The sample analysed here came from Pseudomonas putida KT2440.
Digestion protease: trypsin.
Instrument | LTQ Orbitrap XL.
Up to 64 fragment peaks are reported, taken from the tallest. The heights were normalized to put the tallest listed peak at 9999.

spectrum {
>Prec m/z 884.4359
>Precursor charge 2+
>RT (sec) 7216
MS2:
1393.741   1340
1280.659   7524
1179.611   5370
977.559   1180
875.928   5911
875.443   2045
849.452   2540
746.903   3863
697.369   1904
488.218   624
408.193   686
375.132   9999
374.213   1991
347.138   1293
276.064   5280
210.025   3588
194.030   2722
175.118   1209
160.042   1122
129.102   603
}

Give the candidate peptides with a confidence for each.
C[+57.0215]DVLTSDKSQLFAQR
ID confidence: 99%

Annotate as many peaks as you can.
175.12 [y1+]; 276.06 [b2+]; 347.14 [a3+]; 374.21 [y3+]; 375.13 [b3+]; 488.22 [b4+]; 697.37 [y12++]; 746.90 [y13++]; 849.45 [y7+]; 875.44 [parent-H2O++]; 875.93 [parent-NH3++]; 977.56 [y8+]; 1179.61 [y10+]; 1280.66 [y11+]; 1393.74 [y12+]

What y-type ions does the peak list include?
y1, y3, y7, y8, y10, y11, y12 and y13.

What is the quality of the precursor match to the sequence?
A theoretical m/z of 884.4383 puts the error at -2.8 ppm.

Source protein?
Amino-acid ABC transporter-binding protein YhdW (yhdW, Q88NB5), residues 193 to 207.

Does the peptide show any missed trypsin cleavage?
Cleavage was missed after K8, for a total of 1.